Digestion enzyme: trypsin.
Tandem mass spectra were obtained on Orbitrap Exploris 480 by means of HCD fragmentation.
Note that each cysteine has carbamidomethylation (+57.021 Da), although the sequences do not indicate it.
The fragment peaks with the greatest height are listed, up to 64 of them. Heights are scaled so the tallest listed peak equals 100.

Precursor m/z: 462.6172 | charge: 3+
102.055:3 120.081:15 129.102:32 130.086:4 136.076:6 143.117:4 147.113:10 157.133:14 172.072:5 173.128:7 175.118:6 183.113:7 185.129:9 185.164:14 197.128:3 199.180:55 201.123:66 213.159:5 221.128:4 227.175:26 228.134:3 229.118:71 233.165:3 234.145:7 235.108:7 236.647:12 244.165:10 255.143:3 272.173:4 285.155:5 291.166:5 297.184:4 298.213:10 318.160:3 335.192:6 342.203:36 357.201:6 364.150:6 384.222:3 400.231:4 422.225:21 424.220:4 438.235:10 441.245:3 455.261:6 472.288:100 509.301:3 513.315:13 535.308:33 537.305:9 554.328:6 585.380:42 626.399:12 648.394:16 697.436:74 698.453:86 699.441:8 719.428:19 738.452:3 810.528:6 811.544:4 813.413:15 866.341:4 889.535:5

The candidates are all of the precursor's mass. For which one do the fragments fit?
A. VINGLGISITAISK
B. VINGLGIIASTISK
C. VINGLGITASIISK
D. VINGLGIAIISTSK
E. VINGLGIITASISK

D

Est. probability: 99%
Peak labels: 129.102 is y1-H2O, 130.086 is y1-NH3, 147.113 is y1, 185.164 is a2, 213.159 is b2, 234.145 is y2, 335.192 is y3, 384.222 is b4, 422.225 is y4, 535.308 is y5, 537.305 is b6-NH3, 554.328 is b6, 648.394 is y6, 719.428 is y7, 738.452 is b8, 889.535 is y9